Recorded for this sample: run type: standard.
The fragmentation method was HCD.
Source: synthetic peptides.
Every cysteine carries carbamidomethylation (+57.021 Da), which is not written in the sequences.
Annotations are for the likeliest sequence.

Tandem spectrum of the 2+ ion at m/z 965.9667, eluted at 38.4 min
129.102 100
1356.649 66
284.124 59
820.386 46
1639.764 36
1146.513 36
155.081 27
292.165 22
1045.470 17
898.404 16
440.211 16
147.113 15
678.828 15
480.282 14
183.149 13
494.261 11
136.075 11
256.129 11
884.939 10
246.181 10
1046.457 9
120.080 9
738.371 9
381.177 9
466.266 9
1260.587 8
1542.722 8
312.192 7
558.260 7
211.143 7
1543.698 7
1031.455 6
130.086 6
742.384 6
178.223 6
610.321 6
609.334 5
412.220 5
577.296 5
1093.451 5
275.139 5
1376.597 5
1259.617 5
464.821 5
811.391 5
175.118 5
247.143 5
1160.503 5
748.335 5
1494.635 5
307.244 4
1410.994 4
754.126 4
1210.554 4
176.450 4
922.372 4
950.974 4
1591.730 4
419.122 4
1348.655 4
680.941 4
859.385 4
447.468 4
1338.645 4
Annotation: 120.080 (immonium F), 129.102 (y(1)-18), 130.086 (y(1)-17), 136.075 (immonium Y), 147.113 (y(1)), 155.081 (int. PG), 183.149 (int. PI-28), 211.143 (int. PI), 246.181 (y(2)), 247.143 (int. FV), 275.139 (b(2)-17), 284.124 (int. PGE), 292.165 (b(2)), 312.192 (int. PIT), 381.177 (int. PGEP), 412.220 (int. KPGE), 419.122 (int. CEE), 480.282 (y(4)), 494.261 (int. PGEPI), 558.260 (b(5)-17), 678.828 (y(11)^2+), 738.371 (y(6)), 748.335 (int. PITFCE), 820.386 (y(14)^2+), 898.404 (y(7)), 1045.470 (y(8)), 1146.513 (y(9)), 1338.645 (y(11)-18), 1356.649 (y(11)), 1542.722 (y(13)), 1639.764 (y(14))
Top hit: YKPGEPITFCEESFVK
Chance of being right: 0.99
Mods: only the fixed ones; Precursor mass error: +0.3 ppm; Cleavages seen: 10 of 15; Observed mass: 1929.919 Da; Order not shown by the fragments: Y1-K2, G4-E5, P6-I7, S13-F14